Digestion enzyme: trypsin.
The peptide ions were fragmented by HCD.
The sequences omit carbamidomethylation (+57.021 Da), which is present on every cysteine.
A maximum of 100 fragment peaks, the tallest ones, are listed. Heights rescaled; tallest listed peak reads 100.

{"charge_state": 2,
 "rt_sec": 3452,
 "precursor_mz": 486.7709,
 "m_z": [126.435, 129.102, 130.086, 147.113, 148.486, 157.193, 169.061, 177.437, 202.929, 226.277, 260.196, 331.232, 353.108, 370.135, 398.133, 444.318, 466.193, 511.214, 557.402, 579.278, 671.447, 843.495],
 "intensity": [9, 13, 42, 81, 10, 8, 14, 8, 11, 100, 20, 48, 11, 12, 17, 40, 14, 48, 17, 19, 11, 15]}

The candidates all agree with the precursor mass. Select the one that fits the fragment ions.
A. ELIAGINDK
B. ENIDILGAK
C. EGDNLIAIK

C
Matched fragment ions of the b and y series: 2 for A, 2 for B and 7 for C.

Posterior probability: 99%
Explained peaks: y1-18 129.102; y1-17 130.086; y1 147.113; b2-18 169.061; y2 260.196; y3 331.232; b4-18 398.133; y4 444.318; b5-18 511.214; y5 557.402; y6 671.447; y8 843.495